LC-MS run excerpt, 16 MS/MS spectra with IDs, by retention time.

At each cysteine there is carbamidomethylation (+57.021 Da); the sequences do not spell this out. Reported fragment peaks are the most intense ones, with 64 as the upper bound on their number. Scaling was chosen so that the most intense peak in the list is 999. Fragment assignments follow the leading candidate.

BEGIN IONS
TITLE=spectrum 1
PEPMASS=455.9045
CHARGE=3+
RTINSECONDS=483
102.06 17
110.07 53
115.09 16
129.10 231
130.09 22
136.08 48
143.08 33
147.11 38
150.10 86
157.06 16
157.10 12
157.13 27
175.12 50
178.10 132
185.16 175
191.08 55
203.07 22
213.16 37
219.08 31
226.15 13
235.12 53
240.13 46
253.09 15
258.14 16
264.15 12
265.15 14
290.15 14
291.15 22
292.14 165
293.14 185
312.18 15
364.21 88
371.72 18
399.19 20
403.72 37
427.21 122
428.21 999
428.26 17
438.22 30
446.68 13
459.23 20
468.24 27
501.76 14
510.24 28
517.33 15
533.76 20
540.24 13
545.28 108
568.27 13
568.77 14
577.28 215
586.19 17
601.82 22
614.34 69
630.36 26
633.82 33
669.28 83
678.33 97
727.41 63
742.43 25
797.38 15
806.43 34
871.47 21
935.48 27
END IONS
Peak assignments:
- 175.12: y1+
- 678.33: y6+
- 806.43: y7+
- 403.72: y7++
- 935.48: y8+
- 468.24: y8++
- 533.76: y9++
- 577.28: y10++
- 633.82: y11++
- 213.16: b2+
- 614.34: y6-CH4SO+
- 742.43: y7-CH4SO+
- 371.72: y7-CH4SO++
- 871.47: y8-CH4SO+
- 459.23: y8-H2O++
- 501.76: y9-CH4SO++
- 545.28: y10-CH4SO++
- 568.27: y10-H2O++
- 568.77: y10-NH3++
- 601.82: y11-CH4SO++
- 185.16: a2+
- 102.06: imm E
Top candidate: VISMEKGGNM[Oxidation]KR
Match confidence: almost certain
Modified residues: oxidation on M10 | Observed mass: 1364.692 Da

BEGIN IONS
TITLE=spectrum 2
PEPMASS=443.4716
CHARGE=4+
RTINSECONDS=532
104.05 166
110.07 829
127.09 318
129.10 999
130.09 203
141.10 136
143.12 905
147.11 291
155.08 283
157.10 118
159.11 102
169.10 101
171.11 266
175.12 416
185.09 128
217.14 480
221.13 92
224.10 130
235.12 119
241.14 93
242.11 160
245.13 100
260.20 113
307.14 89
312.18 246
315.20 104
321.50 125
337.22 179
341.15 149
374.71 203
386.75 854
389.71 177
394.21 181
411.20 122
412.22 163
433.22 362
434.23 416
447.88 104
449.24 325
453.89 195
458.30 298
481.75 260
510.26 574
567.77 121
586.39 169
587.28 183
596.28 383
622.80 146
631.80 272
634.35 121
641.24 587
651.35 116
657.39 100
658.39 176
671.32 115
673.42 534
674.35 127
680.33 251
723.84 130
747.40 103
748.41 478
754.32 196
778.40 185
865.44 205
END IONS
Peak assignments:
- 175.12: y1+
- 312.18: y2+
- 449.24: y3+
- 634.35: y5+
- 778.40: y7+
- 389.71: y7++
- 865.44: y8+
- 433.22: y8++
- 481.75: y9++
- 321.50: y9+++
- 510.26: y10++
- 567.77: y11++
- 596.28: y12++
- 631.80: y13++
- 680.33: y14++
- 453.89: y14+++
- 723.84: y15++
- 171.11: b2+
- 412.22: b5+
- 587.28: y12-H2O++
- 622.80: y13-H2O++
- 671.32: y14-H2O++
- 394.21: b5-H2O+
- 143.12: a2+
- 127.09: internal GP-CO
- 141.10: internal PA-CO
- 155.08: internal GP
- 157.10: internal PS-CO
- 169.10: internal PA
- 185.09: internal PS
- 224.10: internal GPS-H2O
- 242.11: internal GPS
- 341.15: internal PAGD
- 110.07: imm H
Top candidate: GLGPSPAGDGPSGSGKHHR
Match confidence: almost certain
Modified residues: none | Species: Homo sapiens | Observed mass: 1769.857 Da

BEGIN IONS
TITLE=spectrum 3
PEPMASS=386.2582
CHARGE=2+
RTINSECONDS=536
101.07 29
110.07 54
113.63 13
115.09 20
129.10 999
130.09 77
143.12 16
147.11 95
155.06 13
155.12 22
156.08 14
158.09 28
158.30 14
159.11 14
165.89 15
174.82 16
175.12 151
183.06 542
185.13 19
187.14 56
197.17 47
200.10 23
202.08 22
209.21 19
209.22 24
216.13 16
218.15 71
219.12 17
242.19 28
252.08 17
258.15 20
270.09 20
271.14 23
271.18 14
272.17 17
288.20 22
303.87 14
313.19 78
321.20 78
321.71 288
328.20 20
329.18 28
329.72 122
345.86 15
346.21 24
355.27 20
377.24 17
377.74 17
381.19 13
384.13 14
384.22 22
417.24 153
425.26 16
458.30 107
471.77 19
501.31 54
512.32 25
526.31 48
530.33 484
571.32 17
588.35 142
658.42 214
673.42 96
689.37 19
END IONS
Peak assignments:
- 147.11: y1+
- 218.15: y2+
- 346.21: y3+
- 417.24: y4+
- 530.33: y5+
- 658.42: y6+
- 329.72: y6++
- 242.19: b2+
- 355.27: b3+
- 129.10: y1-H2O+
- 130.09: y1-NH3+
- 328.20: y3-H2O+
- 329.18: y3-NH3+
- 321.20: y6-NH3++
- 377.74: precursor-NH3++
- 271.14: internal AQA
- 313.19: internal LAQ
- 384.22: internal LAQA
- 101.07: imm Q
Top candidate: IKLAQAK
Match confidence: almost certain
Modified residues: none | Species: Homo sapiens | Observed mass: 770.502 Da

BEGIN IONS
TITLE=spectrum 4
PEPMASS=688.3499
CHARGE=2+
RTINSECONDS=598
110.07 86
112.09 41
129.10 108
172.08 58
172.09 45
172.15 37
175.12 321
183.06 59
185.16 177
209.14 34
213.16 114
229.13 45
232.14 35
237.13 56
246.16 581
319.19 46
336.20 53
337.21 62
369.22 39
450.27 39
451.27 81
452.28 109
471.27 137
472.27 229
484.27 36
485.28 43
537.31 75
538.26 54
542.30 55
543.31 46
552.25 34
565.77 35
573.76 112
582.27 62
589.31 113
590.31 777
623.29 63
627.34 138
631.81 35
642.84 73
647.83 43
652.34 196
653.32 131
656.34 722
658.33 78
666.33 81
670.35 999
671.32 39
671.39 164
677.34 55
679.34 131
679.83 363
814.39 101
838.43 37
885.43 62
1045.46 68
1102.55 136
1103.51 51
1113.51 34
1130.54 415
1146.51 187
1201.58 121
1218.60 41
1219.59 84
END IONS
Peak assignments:
- 175.12: y1+
- 246.16: y2+
- 538.26: y4+
- 582.27: y9++
- 631.81: y10++
- 213.16: b2+
- 838.43: b7+
- 1130.54: b9+
- 565.77: b9++
- 1201.58: b10+
- 229.13: y2-NH3+
- 677.34: y5-NH3+
- 814.39: y6-NH3+
- 885.43: y7-NH3+
- 1045.46: y8-NH3+
- 1146.51: y9-NH3+
- 573.76: y9-NH3++
- 623.29: y10-NH3++
- 1113.51: b9-NH3+
- 185.16: a2+
- 1102.55: a9+
- 679.34: precursor-H2O++
- 679.83: precursor-NH3++
- 110.07: imm H
- 112.09: imm R-NH3
Top candidate: IVTCAHRYEAR
Match confidence: almost certain
Modified residues: only the fixed ones | Species: Homo sapiens | Observed mass: 1374.685 Da

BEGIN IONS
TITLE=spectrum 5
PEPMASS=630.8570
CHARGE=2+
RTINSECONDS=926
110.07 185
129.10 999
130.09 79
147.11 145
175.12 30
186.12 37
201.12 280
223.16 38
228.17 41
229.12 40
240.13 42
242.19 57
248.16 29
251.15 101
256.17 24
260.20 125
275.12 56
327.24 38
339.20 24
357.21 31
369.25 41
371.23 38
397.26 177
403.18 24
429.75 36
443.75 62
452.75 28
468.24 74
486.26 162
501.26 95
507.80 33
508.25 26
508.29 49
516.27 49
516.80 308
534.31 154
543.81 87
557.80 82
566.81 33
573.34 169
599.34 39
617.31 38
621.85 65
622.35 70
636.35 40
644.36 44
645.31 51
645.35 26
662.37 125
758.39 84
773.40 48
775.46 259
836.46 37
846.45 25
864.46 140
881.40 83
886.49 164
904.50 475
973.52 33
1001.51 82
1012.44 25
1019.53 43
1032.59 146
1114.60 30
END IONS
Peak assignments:
- 147.11: y1+
- 260.20: y2+
- 397.26: y3+
- 534.31: y4+
- 662.37: y5+
- 775.46: y6+
- 904.50: y7+
- 452.75: y7++
- 1032.59: y8+
- 516.80: y8++
- 573.34: y9++
- 229.12: b2+
- 357.21: b3+
- 486.26: b4+
- 599.34: b5+
- 864.46: b7+
- 1001.51: b8+
- 501.26: b8++
- 1114.60: b9+
- 557.80: b9++
- 129.10: y1-H2O+
- 130.09: y1-NH3+
- 242.19: y2-H2O+
- 886.49: y7-H2O+
- 443.75: y7-H2O++
- 507.80: y8-H2O++
- 508.29: y8-NH3++
- 339.20: b3-H2O+
- 468.24: b4-H2O+
- 846.45: b7-H2O+
- 201.12: a2+
- 836.46: a7+
- 973.52: a8+
- 621.85: precursor-H2O++
- 622.35: precursor-NH3++
- 223.16: internal HL-CO
- 251.15: internal HL
- 275.12: internal HH
- 371.23: internal LKE
- 403.18: internal QHH
- 508.25: internal EIQH
- 516.27: internal IQHH
- 110.07: imm H
Top candidate: DLKEIQHHLK
Match confidence: almost certain
Modified residues: none | Species: Homo sapiens | Observed mass: 1259.699 Da

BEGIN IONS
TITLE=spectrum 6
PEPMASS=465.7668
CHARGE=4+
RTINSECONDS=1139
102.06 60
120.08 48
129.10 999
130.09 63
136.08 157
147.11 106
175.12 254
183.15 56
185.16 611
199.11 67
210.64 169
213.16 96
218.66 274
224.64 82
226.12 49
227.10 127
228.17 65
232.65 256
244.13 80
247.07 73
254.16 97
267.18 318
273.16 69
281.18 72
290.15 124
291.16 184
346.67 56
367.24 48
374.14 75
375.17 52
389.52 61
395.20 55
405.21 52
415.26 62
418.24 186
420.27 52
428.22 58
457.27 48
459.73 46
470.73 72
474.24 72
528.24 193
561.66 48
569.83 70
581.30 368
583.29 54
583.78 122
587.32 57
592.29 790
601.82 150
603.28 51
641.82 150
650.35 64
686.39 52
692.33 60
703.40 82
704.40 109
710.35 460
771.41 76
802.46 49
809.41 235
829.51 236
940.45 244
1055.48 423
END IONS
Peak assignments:
- 147.11: y1+
- 829.51: y7+
- 415.26: y7++
- 601.82: y10++
- 650.35: y11++
- 367.24: b3+
- 232.65: b4++
- 281.18: b5++
- 129.10: y1-H2O+
- 130.09: y1-NH3+
- 569.83: y10-CH4SO++
- 175.12: b3-H2O++
- 183.15: a2+
- 102.06: imm E
Top candidate: LPRPPPPEM[Oxidation]PESLKKK
Match confidence: highly likely
Modified residues: oxidation on M9 | Species: Homo sapiens | Observed mass: 1859.038 Da
Probably mixed in: LVKDMVEYKDR, charge 3, m/z 465.92; its peaks: b2+ 213.16, y2+ 290.15, y3+ 418.24, y4+ 581.30, b5+ 587.32, b6+ 686.39, y5+ 710.35, y6+ 809.41, y7+ 940.45, y8+ 1055.48

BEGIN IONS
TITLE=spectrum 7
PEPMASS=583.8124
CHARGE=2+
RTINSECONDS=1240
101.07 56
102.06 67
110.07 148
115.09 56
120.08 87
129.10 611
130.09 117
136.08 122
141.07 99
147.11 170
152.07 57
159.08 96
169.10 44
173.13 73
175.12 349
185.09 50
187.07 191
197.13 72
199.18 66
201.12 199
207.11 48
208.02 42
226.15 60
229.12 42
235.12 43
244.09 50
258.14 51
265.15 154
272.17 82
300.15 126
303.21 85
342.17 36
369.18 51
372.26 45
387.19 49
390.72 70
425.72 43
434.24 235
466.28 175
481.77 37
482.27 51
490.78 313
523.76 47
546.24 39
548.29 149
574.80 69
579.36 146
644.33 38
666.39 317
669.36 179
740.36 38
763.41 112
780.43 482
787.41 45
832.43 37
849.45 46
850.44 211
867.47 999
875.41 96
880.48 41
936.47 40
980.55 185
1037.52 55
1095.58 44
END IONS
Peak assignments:
- 175.12: y1+
- 303.21: y2+
- 466.28: y3+
- 579.36: y4+
- 666.39: y5+
- 780.43: y6+
- 390.72: y6++
- 867.47: y7+
- 434.24: y7++
- 980.55: y8+
- 490.78: y8++
- 1095.58: y9+
- 548.29: y9++
- 187.07: b2+
- 300.15: b3+
- 387.19: b4+
- 763.41: y6-NH3+
- 849.45: y7-H2O+
- 850.44: y7-NH3+
- 425.72: y7-NH3++
- 481.77: y8-H2O++
- 482.27: y8-NH3++
- 369.18: b4-H2O+
- 159.08: a2+
- 574.80: precursor-H2O++
- 173.13: internal LS-CO
- 201.12: internal LS
- 229.12: internal DL
- 136.08: imm Y
Top candidate: ADLSNSLYKR
Match confidence: almost certain
Modified residues: none | Species: Homo sapiens | Observed mass: 1165.610 Da

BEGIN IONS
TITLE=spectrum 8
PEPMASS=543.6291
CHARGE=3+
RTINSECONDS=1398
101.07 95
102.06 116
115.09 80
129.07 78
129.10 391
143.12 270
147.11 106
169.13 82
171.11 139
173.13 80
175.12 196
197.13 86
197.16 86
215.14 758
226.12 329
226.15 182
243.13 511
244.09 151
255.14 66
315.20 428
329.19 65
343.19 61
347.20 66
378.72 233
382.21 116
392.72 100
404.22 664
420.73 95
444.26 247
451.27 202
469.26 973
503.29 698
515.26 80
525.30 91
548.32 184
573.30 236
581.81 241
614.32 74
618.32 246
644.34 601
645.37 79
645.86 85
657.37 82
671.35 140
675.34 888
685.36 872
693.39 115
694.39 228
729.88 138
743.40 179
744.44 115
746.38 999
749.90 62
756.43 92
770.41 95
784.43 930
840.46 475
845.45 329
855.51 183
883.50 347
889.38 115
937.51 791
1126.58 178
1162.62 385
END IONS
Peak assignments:
- 175.12: y1+
- 347.20: y3+
- 404.22: y4+
- 503.29: y5+
- 618.32: y6+
- 675.34: y7+
- 746.38: y8+
- 845.45: y9+
- 729.88: y14++
- 171.11: b2+
- 685.36: b6+
- 343.19: b6++
- 784.43: b7+
- 392.72: b7++
- 883.50: b8+
- 1126.58: b11+
- 937.51: b9-NH3+
- 469.26: b9-NH3++
- 143.12: a2+
- 657.37: a6+
- 855.51: a8+
- 129.07: internal AG
- 197.13: internal IT-H2O
- 215.14: internal IT
- 244.09: internal AGD
- 515.26: internal TRQE
- 101.07: imm Q
- 102.06: imm E
Top candidate: GITRQEVVAGDVGTAR
Match confidence: almost certain
Modified residues: none | Species: Homo sapiens | Observed mass: 1627.865 Da

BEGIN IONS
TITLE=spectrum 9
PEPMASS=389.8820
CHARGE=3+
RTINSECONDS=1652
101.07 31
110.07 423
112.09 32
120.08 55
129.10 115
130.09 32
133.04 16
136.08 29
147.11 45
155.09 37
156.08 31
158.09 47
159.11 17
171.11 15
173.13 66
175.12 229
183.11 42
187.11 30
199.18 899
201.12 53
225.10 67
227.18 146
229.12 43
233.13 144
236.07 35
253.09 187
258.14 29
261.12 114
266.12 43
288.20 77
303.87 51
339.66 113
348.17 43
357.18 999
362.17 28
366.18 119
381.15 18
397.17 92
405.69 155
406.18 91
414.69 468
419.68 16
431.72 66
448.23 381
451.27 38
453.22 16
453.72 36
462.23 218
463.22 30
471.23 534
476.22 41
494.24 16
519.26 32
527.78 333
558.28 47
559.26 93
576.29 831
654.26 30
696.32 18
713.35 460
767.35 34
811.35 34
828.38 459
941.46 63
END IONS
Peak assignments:
- 175.12: y1+
- 288.20: y2+
- 448.23: y3+
- 576.29: y4+
- 713.35: y5+
- 357.18: y5++
- 828.38: y6+
- 414.69: y6++
- 941.46: y7+
- 471.23: y7++
- 527.78: y8++
- 227.18: b2+
- 158.09: y1-NH3+
- 558.28: y4-H2O+
- 559.26: y4-NH3+
- 696.32: y5-NH3+
- 811.35: y6-NH3+
- 405.69: y6-H2O++
- 406.18: y6-NH3++
- 462.23: y7-H2O++
- 519.26: y8-NH3++
- 199.18: a2+
- 201.12: internal LD-CO
- 225.10: internal DH-CO
- 229.12: internal LD
- 253.09: internal DH
- 266.12: internal HQ
- 366.18: internal LDH
- 381.15: internal DHQ
- 494.24: internal LDHQ
- 101.07: imm Q
- 110.07: imm H
- 112.09: imm R-NH3
- 133.04: imm C(cam)
Top candidate: LLLDHQCLR
Match confidence: almost certain
Modified residues: only the fixed ones | Species: Homo sapiens | Observed mass: 1166.624 Da

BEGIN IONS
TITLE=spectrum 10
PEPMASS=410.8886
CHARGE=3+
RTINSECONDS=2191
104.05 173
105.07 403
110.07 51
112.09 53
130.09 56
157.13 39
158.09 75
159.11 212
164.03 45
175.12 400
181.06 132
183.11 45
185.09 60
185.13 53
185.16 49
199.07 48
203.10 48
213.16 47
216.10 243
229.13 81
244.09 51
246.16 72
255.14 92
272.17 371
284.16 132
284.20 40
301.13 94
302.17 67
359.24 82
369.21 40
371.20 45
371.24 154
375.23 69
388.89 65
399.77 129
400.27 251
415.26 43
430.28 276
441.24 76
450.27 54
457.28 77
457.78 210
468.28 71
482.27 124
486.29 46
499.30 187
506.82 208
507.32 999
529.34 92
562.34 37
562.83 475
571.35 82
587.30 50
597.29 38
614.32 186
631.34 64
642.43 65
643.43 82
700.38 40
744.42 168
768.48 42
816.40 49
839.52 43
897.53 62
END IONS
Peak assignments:
- 175.12: y1+
- 272.17: y2+
- 371.24: y3+
- 499.30: y4+
- 614.32: y5+
- 816.40: y7+
- 203.10: b2+
- 302.17: b3+
- 415.26: b4+
- 486.29: b5+
- 158.09: y1-NH3+
- 255.14: y2-NH3+
- 482.27: y4-NH3+
- 597.29: y5-NH3+
- 185.09: b2-H2O+
- 284.16: b3-H2O+
- 468.28: b5-H2O+
- 284.20: internal VLA
- 104.05: imm M
- 112.09: imm R-NH3
Top candidate: TTVLAMDQVPR
Match confidence: almost certain
Modified residues: none | Species: Homo sapiens | Observed mass: 1229.644 Da
Probably mixed in: SQVDRLVALAR, charge 3, m/z 409.91; its peaks: b2+ 216.10, y2+ 246.16, y3+ 359.24, y4+ 430.28, y5+ 529.34, y6+ 642.43

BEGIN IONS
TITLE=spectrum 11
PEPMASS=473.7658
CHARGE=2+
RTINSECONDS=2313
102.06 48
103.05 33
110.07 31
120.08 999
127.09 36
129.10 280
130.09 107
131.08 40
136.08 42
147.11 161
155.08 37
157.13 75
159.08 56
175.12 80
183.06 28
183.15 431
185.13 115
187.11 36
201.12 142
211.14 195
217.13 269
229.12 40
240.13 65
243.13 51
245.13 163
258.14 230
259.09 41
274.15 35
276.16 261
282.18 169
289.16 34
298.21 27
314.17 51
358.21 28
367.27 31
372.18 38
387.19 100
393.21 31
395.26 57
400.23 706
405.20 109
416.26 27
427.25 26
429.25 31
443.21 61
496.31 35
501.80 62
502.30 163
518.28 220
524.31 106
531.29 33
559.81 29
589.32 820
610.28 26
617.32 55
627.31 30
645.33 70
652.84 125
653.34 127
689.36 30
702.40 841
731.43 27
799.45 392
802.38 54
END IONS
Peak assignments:
- 147.11: y1+
- 276.16: y2+
- 405.20: y3+
- 518.28: y4+
- 589.32: y5+
- 702.40: y6+
- 799.45: y7+
- 400.23: y7++
- 245.13: b2+
- 358.21: b3+
- 429.25: b4+
- 129.10: y1-H2O+
- 130.09: y1-NH3+
- 258.14: y2-H2O+
- 387.19: y3-H2O+
- 217.13: a2+
- 157.13: internal LA-CO
- 183.15: internal PL-CO
- 185.13: internal LA
- 211.14: internal PL
- 243.13: internal LE
- 259.09: internal EE
- 282.18: internal PLA
- 298.21: internal LAL
- 314.17: internal ALE
- 372.18: internal LEE
- 395.26: internal PLAL
- 427.25: internal LALE
- 443.21: internal ALEE
- 524.31: internal PLALE
- 102.06: imm E
- 120.08: imm F
Top candidate: FPLALEEK
Match confidence: almost certain
Modified residues: none | Species: Homo sapiens | Observed mass: 945.517 Da

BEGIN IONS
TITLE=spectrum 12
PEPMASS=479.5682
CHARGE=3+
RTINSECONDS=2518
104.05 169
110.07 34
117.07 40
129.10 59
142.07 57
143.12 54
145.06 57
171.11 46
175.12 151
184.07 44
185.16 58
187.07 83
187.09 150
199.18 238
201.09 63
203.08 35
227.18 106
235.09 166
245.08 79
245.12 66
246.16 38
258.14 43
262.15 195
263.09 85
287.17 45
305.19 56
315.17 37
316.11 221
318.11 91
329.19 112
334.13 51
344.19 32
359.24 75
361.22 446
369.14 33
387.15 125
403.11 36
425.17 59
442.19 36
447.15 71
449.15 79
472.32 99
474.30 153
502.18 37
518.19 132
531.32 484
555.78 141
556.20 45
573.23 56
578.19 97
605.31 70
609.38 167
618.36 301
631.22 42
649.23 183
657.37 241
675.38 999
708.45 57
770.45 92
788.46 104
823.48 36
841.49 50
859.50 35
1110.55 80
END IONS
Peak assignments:
- 175.12: y1+
- 262.15: y2+
- 361.22: y3+
- 474.30: y4+
- 531.32: y5+
- 618.36: y6+
- 675.38: y7+
- 788.46: y8+
- 859.50: y9+
- 263.09: b2+
- 334.13: b3+
- 449.15: b4+
- 578.19: b5+
- 649.23: b6+
- 245.12: y2-NH3+
- 344.19: y3-NH3+
- 657.37: y7-H2O+
- 329.19: y7-H2O++
- 770.45: y8-H2O+
- 841.49: y9-H2O+
- 245.08: b2-H2O+
- 316.11: b3-H2O+
- 631.22: b6-H2O+
- 235.09: a2+
- 117.07: internal GS-CO
- 143.12: internal LG-CO
- 145.06: internal GS
- 171.11: internal LG
- 187.07: internal AD
- 201.09: internal EA
- 203.08: internal MA
- 258.14: internal LGS
- 315.17: internal LGSG
- 318.11: internal MAD
- 387.15: internal ADEA
- 447.15: internal MADE
- 104.05: imm M
Top candidate: MMADEALGSGLVSR
Match confidence: almost certain
Modified residues: none | Species: Homo sapiens | Observed mass: 1435.683 Da

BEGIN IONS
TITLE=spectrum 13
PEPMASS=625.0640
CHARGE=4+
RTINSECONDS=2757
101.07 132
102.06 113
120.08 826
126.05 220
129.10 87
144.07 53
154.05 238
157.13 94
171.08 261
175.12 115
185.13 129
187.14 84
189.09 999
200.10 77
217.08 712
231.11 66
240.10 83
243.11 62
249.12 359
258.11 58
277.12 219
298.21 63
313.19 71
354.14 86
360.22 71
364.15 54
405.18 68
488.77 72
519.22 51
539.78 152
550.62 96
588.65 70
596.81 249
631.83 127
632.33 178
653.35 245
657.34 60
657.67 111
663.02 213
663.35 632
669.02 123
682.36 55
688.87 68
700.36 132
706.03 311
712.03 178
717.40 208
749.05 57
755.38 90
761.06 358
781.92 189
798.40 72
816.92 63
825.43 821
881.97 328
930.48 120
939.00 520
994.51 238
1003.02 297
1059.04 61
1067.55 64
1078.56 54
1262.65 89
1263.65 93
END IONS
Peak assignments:
- 175.12: y1+
- 360.22: y5++
- 488.77: y7++
- 596.81: y9++
- 653.35: y10++
- 717.40: y11++
- 781.92: y12++
- 825.43: y13++
- 550.62: y13+++
- 881.97: y14++
- 939.00: y15++
- 1003.02: y16++
- 669.02: y16+++
- 1067.55: y17++
- 712.03: y17+++
- 761.06: y18+++
- 217.08: b2+
- 364.15: b3+
- 816.92: y13-NH3++
- 930.48: y15-NH3++
- 994.51: y16-NH3++
- 1059.04: y17-NH3++
- 189.09: a2+
- 240.10: internal EQ-H2O
- 243.11: internal QN
- 249.12: internal EF-CO
- 258.11: internal EQ
- 277.12: internal EF
- 405.18: internal FEQ
- 519.22: internal FEQN
- 101.07: imm Q
- 102.06: imm E
- 120.08: imm F
Top candidate: SEFEQNLSEKLSEQELQFRR
Match confidence: almost certain
Modified residues: none | Species: Homo sapiens | Observed mass: 2496.227 Da
Probably mixed in: ALIAQLPSPAIDHEQLR, charge 3, m/z 624.68; its peaks: b2+ 185.13, b3+ 298.21, y5+ 682.36, y9+ 1078.56, y11+ 1262.65

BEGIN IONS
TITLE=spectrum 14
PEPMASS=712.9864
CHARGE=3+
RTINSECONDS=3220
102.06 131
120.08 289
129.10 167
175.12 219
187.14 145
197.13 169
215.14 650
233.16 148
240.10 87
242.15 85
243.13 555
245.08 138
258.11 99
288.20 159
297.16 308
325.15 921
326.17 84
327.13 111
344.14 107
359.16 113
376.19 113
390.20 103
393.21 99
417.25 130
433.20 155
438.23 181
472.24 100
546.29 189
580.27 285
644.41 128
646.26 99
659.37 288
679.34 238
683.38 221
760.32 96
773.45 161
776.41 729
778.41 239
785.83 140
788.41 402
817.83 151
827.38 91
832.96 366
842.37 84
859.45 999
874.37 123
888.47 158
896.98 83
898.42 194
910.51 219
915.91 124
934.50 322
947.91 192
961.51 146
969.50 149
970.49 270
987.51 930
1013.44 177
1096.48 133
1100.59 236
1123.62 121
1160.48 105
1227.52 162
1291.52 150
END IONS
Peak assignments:
- 827.38: y6+
- 898.42: y7+
- 1013.44: y8+
- 1160.48: y9+
- 1291.52: y10+
- 646.26: y10++
- 760.32: y12++
- 817.83: y13++
- 874.37: y14++
- 947.91: y15++
- 243.13: b2+
- 390.20: b3+
- 129.10: y1-H2O+
- 1096.48: y9-CH4SO+
- 1227.52: y10-CH4SO+
- 785.83: y13-CH4SO++
- 842.37: y14-CH4SO++
- 915.91: y15-CH4SO++
- 215.14: a2+
- 344.14: internal DEV
- 376.19: internal FLD
- 102.06: imm E
- 120.08: imm F
Top candidate: IEFLDEVMM[Oxidation]DACNRYSK
Match confidence: highly likely
Modified residues: oxidation on M9 | Species: Homo sapiens | Observed mass: 2135.937 Da

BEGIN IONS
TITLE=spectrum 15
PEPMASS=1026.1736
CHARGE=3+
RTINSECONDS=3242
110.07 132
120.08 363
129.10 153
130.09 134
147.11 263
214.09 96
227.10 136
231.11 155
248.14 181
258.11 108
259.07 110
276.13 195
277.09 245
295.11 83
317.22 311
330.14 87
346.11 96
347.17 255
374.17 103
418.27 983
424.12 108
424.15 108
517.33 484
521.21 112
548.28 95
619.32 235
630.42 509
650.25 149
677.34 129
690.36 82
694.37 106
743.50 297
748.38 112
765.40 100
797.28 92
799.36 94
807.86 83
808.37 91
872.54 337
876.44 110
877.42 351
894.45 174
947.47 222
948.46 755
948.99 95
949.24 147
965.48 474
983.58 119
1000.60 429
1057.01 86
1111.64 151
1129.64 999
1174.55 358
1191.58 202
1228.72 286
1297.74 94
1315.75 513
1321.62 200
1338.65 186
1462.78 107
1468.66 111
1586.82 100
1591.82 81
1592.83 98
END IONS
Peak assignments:
- 147.11: y1+
- 317.22: y3+
- 418.27: y4+
- 517.33: y5+
- 630.42: y6+
- 743.50: y7+
- 872.54: y8+
- 1000.60: y9+
- 1129.64: y10+
- 1228.72: y11+
- 1315.75: y12+
- 1462.78: y13+
- 1591.82: y14+
- 276.13: b2+
- 347.17: b3+
- 694.37: b6+
- 765.40: b7+
- 894.45: b8+
- 965.48: b9+
- 1191.58: b11+
- 1338.65: b12+
- 807.86: b14++
- 129.10: y1-H2O+
- 130.09: y1-NH3+
- 983.58: y9-NH3+
- 1111.64: y10-H2O+
- 1297.74: y12-H2O+
- 330.14: b3-NH3+
- 677.34: b6-NH3+
- 748.38: b7-NH3+
- 876.44: b8-H2O+
- 877.42: b8-NH3+
- 947.47: b9-H2O+
- 948.46: b9-NH3+
- 1174.55: b11-NH3+
- 1321.62: b12-NH3+
- 1468.66: b13-NH3+
- 799.36: b14-NH3++
- 248.14: a2+
- 227.10: internal PE
- 258.11: internal EQ
- 259.07: internal M[Oxidation]E-H2O
- 277.09: internal M[Oxidation]E
- 295.11: internal FM[Oxidation]
- 374.17: internal PEF
- 424.12: internal M[Oxidation]EM[Oxidation]
- 424.15: internal EFM[Oxidation]
- 521.21: internal PEFM[Oxidation]
- 548.28: internal PIHAE
- 619.32: internal PIHAEA
- 650.25: internal PEFM[Oxidation]E
- 797.28: internal PEFM[Oxidation]EM[Oxidation]
- 110.07: imm H
- 120.08: imm F
- 808.37: b14++ iso1
- 1592.83: y14+ iso1
Top candidate: QFAPIHAEAPEFM[Oxidation]EM[Oxidation]SVEQEILVTGIK
Match confidence: almost certain
Modified residues: oxidation on M13 and oxidation on M15 | Species: Homo sapiens | Observed mass: 3075.499 Da

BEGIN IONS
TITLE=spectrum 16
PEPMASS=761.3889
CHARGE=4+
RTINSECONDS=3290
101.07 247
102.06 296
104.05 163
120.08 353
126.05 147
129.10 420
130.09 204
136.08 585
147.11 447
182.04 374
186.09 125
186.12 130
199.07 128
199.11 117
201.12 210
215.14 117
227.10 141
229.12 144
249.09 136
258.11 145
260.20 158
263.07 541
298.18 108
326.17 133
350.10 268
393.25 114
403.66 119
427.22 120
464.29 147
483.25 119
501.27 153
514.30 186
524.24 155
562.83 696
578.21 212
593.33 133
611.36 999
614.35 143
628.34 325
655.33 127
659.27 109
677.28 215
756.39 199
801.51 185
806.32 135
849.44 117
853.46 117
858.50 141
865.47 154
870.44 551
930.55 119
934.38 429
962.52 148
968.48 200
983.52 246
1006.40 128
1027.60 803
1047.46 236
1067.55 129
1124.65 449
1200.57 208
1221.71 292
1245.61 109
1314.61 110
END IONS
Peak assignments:
- 147.11: y1+
- 260.20: y2+
- 801.51: y7+
- 930.55: y8+
- 1027.60: y9+
- 514.30: y9++
- 1124.65: y10+
- 562.83: y10++
- 1221.71: y11+
- 611.36: y11++
- 263.07: b2+
- 350.10: b3+
- 1006.40: b9+
- 129.10: y1-H2O+
- 130.09: y1-NH3+
- 199.07: b2-CH4SO+
- 298.18: internal SPL
- 427.22: internal PLSE
- 655.33: internal PETEVV
- 102.06: imm E
- 104.05: imm M
Top candidate: DM[Oxidation]SPLSETEMALGKDVTPPPETEVVLIK
Match confidence: highly likely
Modified residues: oxidation on M2 | Species: Homo sapiens | Observed mass: 3041.526 Da
Probably mixed in: M[Oxidation]TEAEVEQLLAGQEDANGCINYEAFVK, charge 4, m/z 762.10; its peaks: b2+ 249.09, y3+ 393.25, y4+ 464.29, b5+ 578.21, y5+ 593.33, b6+ 677.28, y6+ 756.39, b7+ 806.32, y7+ 870.44, b8+ 934.38, y8+ 983.52, b9+ 1047.46, y10+ 1200.57, y11+ 1314.61

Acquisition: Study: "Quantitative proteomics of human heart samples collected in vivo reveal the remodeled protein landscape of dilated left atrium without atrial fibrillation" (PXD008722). The sample was sourced from Homo sapiens. Experimental condition: material: right atrium biopsy; clinical group: mitral valve regurgitation; fraction: 11. Proteins were proteolysed with trypsin. Note that the data were acquired on Q Exactive with HCD fragmentation.